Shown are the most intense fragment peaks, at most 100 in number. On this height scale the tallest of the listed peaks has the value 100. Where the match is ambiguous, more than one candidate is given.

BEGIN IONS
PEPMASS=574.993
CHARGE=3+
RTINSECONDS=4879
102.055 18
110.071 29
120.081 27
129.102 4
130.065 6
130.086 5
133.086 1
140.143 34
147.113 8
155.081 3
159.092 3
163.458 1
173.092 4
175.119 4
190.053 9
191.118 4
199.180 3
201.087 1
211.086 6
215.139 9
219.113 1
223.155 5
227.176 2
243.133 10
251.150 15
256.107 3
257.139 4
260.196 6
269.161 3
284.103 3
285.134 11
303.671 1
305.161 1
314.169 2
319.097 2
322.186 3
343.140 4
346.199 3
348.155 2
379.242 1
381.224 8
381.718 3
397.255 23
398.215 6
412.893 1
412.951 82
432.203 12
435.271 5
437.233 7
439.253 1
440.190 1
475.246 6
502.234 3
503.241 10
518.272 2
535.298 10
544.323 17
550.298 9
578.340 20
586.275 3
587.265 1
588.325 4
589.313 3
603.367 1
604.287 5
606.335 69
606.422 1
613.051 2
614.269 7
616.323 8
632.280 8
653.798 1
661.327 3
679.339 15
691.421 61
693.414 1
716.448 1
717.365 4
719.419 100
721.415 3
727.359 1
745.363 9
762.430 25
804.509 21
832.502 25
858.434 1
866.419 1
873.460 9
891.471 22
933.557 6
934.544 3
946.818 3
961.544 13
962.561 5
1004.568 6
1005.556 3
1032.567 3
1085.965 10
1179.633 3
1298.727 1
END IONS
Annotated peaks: 147.113 is y1 | 260.196 is y2 | 397.255 is y3 | 544.323 is y4 | 346.199 is y5(2+) | 762.430 is y6 | 381.718 is y6(2+) | 891.471 is y7 | 381.224 is b3 | 191.118 is b3(2+) | 535.298 is b5 | 606.335 is b6 | 303.671 is b6(2+) | 719.419 is b7 | 832.502 is b8 | 961.544 is b9 | 129.102 is y1-18 | 130.086 is y1-17 | 379.242 is y3-18 | 873.460 is y7-18 | 437.233 is y7-18(2+) | 518.272 is b5-17 | 588.325 is b6-18 | 589.313 is b6-17 | 578.340 is a6 | 691.421 is a7 | 804.509 is a8 | 155.081 is internal PG | 173.092 is internal EA-28 | 199.180 is internal LL-28 | 201.087 is internal EA | 215.139 is internal LE-28 | 219.113 is internal AF | 223.155 is internal HL-28 | 227.176 is internal LL | 243.133 is internal LE | 251.150 is internal HL | 257.139 is internal FH-28 | 285.134 is internal FH | 314.169 is internal LEA | 348.155 is internal EAF | 398.215 is internal FHL | 432.203 is internal FFH | 503.241 is internal AFFH | 102.055 is immonium E | 110.071 is immonium H | 120.081 is immonium F
Sequence: (pyro)-QLRPGALLEAFFHLK (high, 99%)
Calculated monoisotopic mass: 1721.9617 Da
Share of listed intensity explained: 68%
Backbone bonds with an ion: 11 of 14
Neutral mass: 1721.957 Da
Residues whose order the peaks leave open: Q1-R3, P4-G5

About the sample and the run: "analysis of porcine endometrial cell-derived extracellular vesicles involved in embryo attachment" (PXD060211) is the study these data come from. The material is from Sus scrofa domesticus. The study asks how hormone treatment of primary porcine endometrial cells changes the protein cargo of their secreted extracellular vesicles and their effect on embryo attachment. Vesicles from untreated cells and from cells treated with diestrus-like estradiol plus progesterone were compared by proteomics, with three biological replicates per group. EVs isolated from serum-free conditioned medium of primary endometrial cells; proteins separated by 12.5% SDS-PAGE, in-gel trypsin digestion; nano-RP C18 LC (100 min gradient) on Q Exactive Plus, DDA; emPAI quantification. Conditions of this sample: strain: primary endometrial cells; material: extracellular vesicles from cell culture medium; medium: DMEM without fetal bovine serum. Protein cleavage by trypsin.